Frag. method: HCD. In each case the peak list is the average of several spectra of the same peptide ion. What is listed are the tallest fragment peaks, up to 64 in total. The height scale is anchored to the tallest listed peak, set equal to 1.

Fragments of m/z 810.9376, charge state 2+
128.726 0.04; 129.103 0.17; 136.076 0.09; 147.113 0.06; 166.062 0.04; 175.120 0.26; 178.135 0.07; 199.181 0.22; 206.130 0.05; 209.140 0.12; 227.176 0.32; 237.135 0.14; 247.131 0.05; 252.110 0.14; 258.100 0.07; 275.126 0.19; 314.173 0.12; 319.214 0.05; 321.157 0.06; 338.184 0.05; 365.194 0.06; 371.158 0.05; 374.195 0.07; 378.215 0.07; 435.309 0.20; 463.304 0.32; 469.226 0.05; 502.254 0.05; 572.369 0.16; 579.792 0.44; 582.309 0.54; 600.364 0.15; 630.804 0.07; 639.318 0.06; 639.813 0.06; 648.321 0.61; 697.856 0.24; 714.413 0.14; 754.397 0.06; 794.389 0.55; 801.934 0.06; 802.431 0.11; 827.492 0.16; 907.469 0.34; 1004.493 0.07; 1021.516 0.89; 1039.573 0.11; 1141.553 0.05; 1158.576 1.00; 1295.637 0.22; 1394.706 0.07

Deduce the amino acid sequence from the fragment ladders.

The uncharged mass of the precursor at m/z 810.9376 (2+) is 1619.861 Da.

Beginning at water plus a proton (19.018), read the y ions from the C-terminus:
y1 175.120: +156.102 = R
y2 338.184: +163.064 = Y
y3 469.226: +131.042 = M
y4 582.309: +113.083 = L/I
y6 794.389: +212.080 = perhaps D + P (order unknown)
y7 907.469: +113.080 = L/I
y8 1021.516: +114.047 = N
y9 1158.576: +137.060 = H
y10 1295.637: +137.061 = H
y11 1394.706: +99.069 = V
Subtract the last y ion from the whole peptide (MH+): 226.16 = a gap consistent with L/I + L/I

b series, reading in from the N-terminus, initial value a proton (1.007):
b2 227.176: +226.169 = a gap consistent with L/I + L/I
b4 463.304: +236.128 = perhaps H + V (order unknown)
b5 600.364: +137.060 = H
b6 714.413: +114.049 = N
b7 827.492: +113.079 = L/I
b9 1039.573: +212.081 = perhaps D + P (order unknown)

Reading, N- to C-terminus: [226.169]VHHNL[212.081]LMYR (unresolved stretches are given as masses). Mass does not tell L from I, so L stands for either.

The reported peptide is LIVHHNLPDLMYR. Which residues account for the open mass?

226.169 = LI (calculated 226.168)
212.081 = PD (calculated 212.080)
Whole peptide: calculated 1619.861 Da, measured 1619.861.

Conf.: high, 99%
What each peak is:
mz,ion
136.076,imm Y
175.120,y1
199.181,a2
209.140,internal-VH-CO
227.176,b2
237.135,internal-VH
247.131,internal-HH-CO
252.110,internal-HN
275.126,internal-HH
321.157,y2-NH3
338.184,y2
365.194,internal-HNL
374.195,internal-VHH
435.309,a4
463.304,b4
469.226,y3
502.254,y8-H2O^2
572.369,a5
579.792,y9^2
582.309,y4
600.364,b5
639.318,y10-H2O^2
639.813,y10-NH3^2
648.321,y10^2
697.856,y11^2
714.413,b6
754.397,y12^2
794.389,y6
801.934,p-H2O^2
802.431,p-NH3^2
827.492,b7
907.469,y7
1004.493,y8-NH3
1021.516,y8
1039.573,b9
1141.553,y9-NH3
1158.576,y9
1295.637,y10
1394.706,y11